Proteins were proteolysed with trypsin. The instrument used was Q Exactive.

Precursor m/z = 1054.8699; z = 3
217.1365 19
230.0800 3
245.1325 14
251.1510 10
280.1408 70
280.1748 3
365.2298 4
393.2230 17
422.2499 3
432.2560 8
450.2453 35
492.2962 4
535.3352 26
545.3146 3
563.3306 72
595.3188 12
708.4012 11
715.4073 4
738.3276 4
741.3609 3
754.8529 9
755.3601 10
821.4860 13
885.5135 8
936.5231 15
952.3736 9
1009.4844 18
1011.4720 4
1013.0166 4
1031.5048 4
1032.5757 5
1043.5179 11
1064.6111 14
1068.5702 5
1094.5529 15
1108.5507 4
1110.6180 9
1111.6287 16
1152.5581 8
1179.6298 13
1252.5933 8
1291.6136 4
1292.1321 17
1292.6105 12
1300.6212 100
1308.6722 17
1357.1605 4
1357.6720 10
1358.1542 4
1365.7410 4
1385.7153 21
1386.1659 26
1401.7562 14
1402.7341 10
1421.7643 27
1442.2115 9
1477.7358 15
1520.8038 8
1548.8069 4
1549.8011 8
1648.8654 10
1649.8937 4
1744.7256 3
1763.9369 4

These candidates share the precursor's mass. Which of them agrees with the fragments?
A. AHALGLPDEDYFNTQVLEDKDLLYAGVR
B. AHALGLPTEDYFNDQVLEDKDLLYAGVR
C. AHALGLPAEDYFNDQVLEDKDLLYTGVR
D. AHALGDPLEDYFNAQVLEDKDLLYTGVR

The answer is C, AHALGLPAEDYFNDQVLEDKDLLYTGVR.

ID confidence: 0.98
Peak assignments: {"y22 2+": 1300.6212, "b6": 563.3306, "b3": 280.1408, "b5": 450.2453, "y12": 1421.7643, "a6": 535.3352, "b4": 393.2230, "y11": 1308.6722, "y22-NH3 2+": 1292.1321, "y8": 936.5231, "y26 2+": 1477.7358, "y18 2+": 1094.5529, "y9": 1064.6111, "y7": 821.4860, "y10": 1179.6298, "y5": 595.3188, "y6": 708.4012, "b24-NH3 2+": 1357.6720, "y14": 1648.8654, "y25 2+": 1442.2115, "y13": 1520.8038, "y4": 432.2560, "a4": 365.2298, "y23 2+": 1357.1605, "y17 2+": 1013.0166, "y22-H2O 2+": 1291.6136, "y15": 1763.9369, "b6-H2O": 545.3146, "a5": 422.2499}